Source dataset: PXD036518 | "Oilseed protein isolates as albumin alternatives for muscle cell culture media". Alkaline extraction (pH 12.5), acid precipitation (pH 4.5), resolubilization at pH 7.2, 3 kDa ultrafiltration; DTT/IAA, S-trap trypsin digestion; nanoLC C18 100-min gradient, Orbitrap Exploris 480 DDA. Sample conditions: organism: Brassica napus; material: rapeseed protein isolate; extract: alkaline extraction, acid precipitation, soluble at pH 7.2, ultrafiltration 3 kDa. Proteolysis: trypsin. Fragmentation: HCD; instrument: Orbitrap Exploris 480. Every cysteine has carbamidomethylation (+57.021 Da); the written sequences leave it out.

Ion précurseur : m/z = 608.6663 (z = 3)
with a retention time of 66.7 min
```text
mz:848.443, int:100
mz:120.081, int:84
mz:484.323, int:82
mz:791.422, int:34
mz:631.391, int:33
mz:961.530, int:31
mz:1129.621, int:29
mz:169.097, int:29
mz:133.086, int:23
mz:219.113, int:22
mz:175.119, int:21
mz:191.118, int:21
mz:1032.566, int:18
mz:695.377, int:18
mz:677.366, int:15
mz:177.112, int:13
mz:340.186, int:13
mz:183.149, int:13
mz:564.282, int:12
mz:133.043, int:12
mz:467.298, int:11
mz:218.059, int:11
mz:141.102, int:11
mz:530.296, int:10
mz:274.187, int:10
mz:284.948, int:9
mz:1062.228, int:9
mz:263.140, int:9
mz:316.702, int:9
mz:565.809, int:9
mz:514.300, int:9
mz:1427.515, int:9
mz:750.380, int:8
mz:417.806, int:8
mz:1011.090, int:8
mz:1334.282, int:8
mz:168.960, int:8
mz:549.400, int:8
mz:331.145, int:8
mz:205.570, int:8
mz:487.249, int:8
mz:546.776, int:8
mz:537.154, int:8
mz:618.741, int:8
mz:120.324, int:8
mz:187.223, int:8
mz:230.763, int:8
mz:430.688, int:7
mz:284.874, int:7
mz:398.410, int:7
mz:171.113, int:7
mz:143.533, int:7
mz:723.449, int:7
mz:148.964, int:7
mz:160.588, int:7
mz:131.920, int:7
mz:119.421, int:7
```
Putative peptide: FAVYTLPALGCFPIVR 99%
Elemental formula: C88H134N20O20S | Calculated monoisotopic mass: 1822.9804 Da | Error: -1.8 ppm | Share of listed intensity explained: 68% | Protein: BnaC06g06810D protein (BnaC06g06810D, A0A078HIJ4) | Location: 202-217 | Measured neutral mass: 1822.977 Da
Matched peaks:
175.119  y1
274.187  y2
484.323  y4
631.391  y5
791.422  y6
848.443  y7
961.530  y8
1032.566  y9
1129.621  y10
219.113  b2
695.377  b6
467.298  y4-NH3
564.282  b5-H2O
677.366  b6-H2O
191.118  a2
141.102  PA-CO internal
169.097  PA internal
171.113  AV internal
218.059  GC internal
263.140  VY internal
331.145  LGC internal
120.081  imm. F
133.043  imm. C(cam)